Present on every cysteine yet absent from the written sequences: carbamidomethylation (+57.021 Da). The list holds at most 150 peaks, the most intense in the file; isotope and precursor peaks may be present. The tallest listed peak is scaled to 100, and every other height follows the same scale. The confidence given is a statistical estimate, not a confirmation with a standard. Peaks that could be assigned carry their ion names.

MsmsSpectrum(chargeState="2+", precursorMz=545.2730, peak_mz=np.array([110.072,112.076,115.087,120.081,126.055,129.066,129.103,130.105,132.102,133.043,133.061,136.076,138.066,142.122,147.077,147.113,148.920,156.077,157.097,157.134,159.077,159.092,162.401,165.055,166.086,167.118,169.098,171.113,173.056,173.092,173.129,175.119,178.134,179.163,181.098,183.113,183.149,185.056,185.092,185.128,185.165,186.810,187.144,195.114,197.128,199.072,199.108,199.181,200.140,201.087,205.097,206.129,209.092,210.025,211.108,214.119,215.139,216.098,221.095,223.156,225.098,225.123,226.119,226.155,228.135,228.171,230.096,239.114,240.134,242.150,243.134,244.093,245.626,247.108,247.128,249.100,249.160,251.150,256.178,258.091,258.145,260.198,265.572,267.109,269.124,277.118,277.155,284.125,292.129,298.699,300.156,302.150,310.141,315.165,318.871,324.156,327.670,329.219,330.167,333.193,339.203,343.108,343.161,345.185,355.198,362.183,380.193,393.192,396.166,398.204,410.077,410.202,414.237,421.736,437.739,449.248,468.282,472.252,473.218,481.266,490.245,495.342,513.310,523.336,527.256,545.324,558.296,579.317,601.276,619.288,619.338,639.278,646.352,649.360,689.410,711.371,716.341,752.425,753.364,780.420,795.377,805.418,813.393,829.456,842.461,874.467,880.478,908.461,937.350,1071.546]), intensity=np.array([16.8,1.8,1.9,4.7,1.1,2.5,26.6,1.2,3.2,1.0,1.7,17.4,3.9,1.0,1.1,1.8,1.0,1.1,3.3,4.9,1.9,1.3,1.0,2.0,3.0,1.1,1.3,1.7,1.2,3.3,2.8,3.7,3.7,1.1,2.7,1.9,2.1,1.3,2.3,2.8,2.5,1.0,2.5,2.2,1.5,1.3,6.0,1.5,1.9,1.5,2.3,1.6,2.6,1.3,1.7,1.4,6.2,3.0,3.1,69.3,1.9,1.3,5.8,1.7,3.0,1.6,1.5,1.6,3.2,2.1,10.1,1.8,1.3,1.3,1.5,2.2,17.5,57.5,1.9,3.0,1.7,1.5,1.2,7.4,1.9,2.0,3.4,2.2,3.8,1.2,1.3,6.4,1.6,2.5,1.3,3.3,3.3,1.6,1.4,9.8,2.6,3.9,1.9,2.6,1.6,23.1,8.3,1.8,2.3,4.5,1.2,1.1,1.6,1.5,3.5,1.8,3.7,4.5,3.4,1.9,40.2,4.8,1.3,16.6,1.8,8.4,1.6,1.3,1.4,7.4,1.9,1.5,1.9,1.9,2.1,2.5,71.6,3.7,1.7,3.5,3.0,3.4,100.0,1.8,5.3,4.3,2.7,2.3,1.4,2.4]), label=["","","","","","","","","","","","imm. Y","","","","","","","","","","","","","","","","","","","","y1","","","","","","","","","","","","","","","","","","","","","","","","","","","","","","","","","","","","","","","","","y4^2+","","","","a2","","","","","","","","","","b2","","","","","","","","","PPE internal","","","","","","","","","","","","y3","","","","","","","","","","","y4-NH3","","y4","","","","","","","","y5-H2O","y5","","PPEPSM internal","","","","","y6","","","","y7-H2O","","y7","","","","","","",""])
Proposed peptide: IYPPEPSMR, high
Mods: none
Monoisotopic mass: 1088.5325 Da
Explained intensity: 34%
Bond coverage: 6 of 8
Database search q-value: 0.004
From protein: Probable methylmalonyl-CoA mutase, mitochondrial (mmcm-1, Q23381)
Protein positions: 224-232
Organism: Caenorhabditis elegans
Measured neutral mass: 1088.531 Da
Residues the ladder does not order: I1-Y2, S7-M8

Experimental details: The biological source of the sample is Caenorhabditis elegans. Conditions of this sample: strain: syp-4::ha(ie29); gfp::cosa-1(meIs8); genotype: HA-tagged SYP-4, GFP-tagged COSA-1; material: meiotic nuclei from germline; time: young adult (48 hours after L1); medium: peptone-enriched nematode growth medium with E. coli OP50; treatment: bait: anti-HA antibody (SYP-4::HA); extract: anti-HA immunoprecipitation, in-gel digestion. Digestion: chymotrypsin.